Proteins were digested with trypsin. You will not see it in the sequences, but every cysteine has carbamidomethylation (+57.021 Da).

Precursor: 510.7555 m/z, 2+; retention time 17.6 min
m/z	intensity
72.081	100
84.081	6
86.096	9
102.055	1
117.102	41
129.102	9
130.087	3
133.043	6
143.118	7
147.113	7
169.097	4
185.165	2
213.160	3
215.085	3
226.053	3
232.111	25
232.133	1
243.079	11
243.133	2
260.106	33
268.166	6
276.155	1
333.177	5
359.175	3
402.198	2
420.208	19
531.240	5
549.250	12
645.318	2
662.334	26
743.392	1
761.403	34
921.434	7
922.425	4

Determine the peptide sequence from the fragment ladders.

Taking the precursor at m/z 510.7555 with its charge of 2+, we get a neutral mass of 1019.496 Da.

Starting from water plus a proton (19.018), the y series reads from the C-terminus:
y1 147.113: +128.095 = K
y2 276.155: +129.042 = E
y3 333.177: +57.022 = G
y4 420.208: +87.031 = S
y5 549.250: +129.042 = E
y6 662.334: +113.084 = L/I
y7 761.403: +99.069 = V
y8 921.434: +160.031 = C(+57.02)
Intact peptide (MH+) less the final y ion: 99.07 = V

The b ladder begins at 1.007 (a proton) and is read from the N-terminus:
b2 260.106: +259.099 = a gap (could be C(+57.02) + V, or M + Q, in either order)
b3 359.175: +99.069 = V

The peptide matched here is VCVIESGEK; its mass is calculated as 1019.496 Da. The ladders do not distinguish L from I.

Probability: 99%
Fragment ions: 72.08 imm. V | 84.08 imm. K-NH3 | 86.10 imm. L/I | 102.06 imm. E | 129.10 y1-H2O | 130.09 y1-NH3 | 133.04 imm. C(cam) | 147.11 y1 | 185.17 internal VI-CO | 213.16 internal VI | 232.11 a2 | 243.13 internal IE | 260.11 b2 | 276.16 y2 | 333.18 y3 | 359.18 b3 | 402.20 y4-H2O | 420.21 y4 | 531.24 y5-H2O | 549.25 y5 | 662.33 y6 | 743.39 y7-H2O | 761.40 y7 | 921.43 y8